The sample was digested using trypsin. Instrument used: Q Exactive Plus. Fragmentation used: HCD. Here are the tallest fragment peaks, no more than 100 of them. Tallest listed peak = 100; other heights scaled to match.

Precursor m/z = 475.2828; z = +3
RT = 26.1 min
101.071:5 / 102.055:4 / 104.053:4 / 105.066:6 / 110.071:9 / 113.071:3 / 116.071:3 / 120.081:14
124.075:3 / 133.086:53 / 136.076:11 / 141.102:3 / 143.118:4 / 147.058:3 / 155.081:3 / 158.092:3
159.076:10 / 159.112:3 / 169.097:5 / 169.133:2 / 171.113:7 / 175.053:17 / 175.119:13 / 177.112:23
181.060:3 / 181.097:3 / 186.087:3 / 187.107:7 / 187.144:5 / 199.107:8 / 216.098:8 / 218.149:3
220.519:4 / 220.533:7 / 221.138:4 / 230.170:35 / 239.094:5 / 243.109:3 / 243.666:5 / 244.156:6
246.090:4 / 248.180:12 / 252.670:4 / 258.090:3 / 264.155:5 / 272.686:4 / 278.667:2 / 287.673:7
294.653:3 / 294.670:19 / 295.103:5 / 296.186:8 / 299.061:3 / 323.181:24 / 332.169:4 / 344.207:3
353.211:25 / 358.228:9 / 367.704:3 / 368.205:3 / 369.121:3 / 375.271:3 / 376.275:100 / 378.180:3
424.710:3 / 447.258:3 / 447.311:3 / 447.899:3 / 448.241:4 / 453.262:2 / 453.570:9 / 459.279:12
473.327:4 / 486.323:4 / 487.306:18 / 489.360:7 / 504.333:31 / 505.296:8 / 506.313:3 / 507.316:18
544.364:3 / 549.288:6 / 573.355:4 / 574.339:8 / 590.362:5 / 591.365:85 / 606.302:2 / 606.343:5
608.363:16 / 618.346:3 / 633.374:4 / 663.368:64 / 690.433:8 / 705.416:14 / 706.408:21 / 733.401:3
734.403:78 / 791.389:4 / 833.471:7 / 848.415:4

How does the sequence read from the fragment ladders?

The precursor has m/z 475.2828 and charge 3+, which gives a neutral mass of 1422.827 Da.

Starting from water plus a proton (19.018), the y series reads from the C-terminus:
y1 376.275: +357.257 = K(+229.16)
y2 504.333: +128.058 = Q
y3 591.365: +87.032 = S
y4 690.433: +99.068 = V
Gap from the last y ion to MH+: 733.40 = residues left unassigned

b ions: N-terminus first, starting mass one proton (1.007):
b 358.228: +357.221 = perhaps Q, or A + G, after taking off the terminal +229.16 (order unknown)
b 505.296: +147.068 = F
b 606.343: +101.047 = T
b 663.368: +57.025 = G
b 734.403: +71.035 = A
b 833.471: +99.068 = V
From the last b ion up to MH+ less water: 572.35 = residues left unassigned

Reading, N- to C-terminus: <357.221>FTGAVSQK(+229.16) (unresolved stretches are given as masses).

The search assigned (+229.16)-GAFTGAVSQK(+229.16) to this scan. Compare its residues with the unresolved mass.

(+229.16)-GA accounts for the 357.221 gap (calc. 357.222).
Total: 1422.824 Da calculated, 1422.827 Da from the precursor.

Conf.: very high, 99%
Fragment matches: 101.071 Q immonium, 120.081 F immonium, 143.118 int AV-CO, 159.076 int TG, 159.112 int VS-CO, 169.097 int VS-H2O, 171.113 int AV, 187.107 int VS, 216.098 int SQ, 230.170 intact tag, 244.156 y2-NH3++, 252.670 y2++, 287.673 y3-NH3++, 296.186 y3++, 358.228 b2+, 376.275 y1+, 486.323 y2-H2O+, 487.306 y2-NH3+, 504.333 y2+, 505.296 b3+, 573.355 y3-H2O+, 574.339 y3-NH3+, 591.365 y3+, 606.343 b4+, 663.368 b5+, 690.433 y4+, 706.408 a6+, 734.403 b6+, 833.471 b7+